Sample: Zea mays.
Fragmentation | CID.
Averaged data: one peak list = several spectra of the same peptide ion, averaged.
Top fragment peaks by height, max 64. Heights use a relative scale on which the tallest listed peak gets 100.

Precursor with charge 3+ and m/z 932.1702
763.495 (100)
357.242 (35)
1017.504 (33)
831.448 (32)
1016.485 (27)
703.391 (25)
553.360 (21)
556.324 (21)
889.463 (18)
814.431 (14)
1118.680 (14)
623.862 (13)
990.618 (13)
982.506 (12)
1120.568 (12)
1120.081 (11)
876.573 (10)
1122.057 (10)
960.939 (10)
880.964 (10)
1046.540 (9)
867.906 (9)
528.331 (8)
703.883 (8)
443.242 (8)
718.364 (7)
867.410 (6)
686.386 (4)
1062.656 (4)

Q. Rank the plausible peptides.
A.
1. LESLLFQWGNSLC[Carbamidomethyl]QGANLPLPVPLK	99%

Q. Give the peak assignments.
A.
y3 357.24
b4 443.24
a5 528.33
y5 553.36
b5 556.32
y12^2 623.86
b6 703.39
y13^2 703.88
y7 763.50
b7-NH3 814.43
b7 831.45
y8 876.57
y17-NH3^2 880.96
y17^2 889.46
y18^2 982.51
y9 990.62
y19^2 1046.54
y11 1118.68
y20^2 1120.08
y20^2 iso1 1120.57

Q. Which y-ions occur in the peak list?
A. y3, y5, y7, y8, y9, y11, y12, y13, y17, y18, y19 and y20.